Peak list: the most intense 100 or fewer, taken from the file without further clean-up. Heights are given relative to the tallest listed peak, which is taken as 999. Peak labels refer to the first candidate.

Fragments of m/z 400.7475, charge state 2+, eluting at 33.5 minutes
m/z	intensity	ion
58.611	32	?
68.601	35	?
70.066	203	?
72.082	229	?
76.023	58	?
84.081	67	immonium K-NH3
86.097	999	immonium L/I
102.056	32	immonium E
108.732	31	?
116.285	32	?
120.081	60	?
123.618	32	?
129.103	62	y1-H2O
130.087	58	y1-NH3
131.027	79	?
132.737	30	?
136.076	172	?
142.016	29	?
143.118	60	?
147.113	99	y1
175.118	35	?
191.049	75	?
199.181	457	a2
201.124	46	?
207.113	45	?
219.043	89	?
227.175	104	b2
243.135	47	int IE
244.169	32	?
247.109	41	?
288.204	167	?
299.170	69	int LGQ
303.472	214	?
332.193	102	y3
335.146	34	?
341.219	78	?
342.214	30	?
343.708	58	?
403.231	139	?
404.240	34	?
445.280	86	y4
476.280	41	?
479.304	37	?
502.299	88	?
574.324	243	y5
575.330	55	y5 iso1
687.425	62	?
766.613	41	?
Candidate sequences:
1. LIELGQK, 90%
Precursor error: +0.1 ppm
Bonds covered: 4 of 6
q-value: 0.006
Precursor neutral mass: 799.480 Da
Residues the ladder does not order: G5-Q6

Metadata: The sample under study is from Drosophila melanogaster. Experimental condition: material: cultured cells; medium: Schneider's Drosophila medium; time: 48 h. Digestion enzyme: trypsin. Fragmentation by HCD; spectra measured on Q Exactive HF.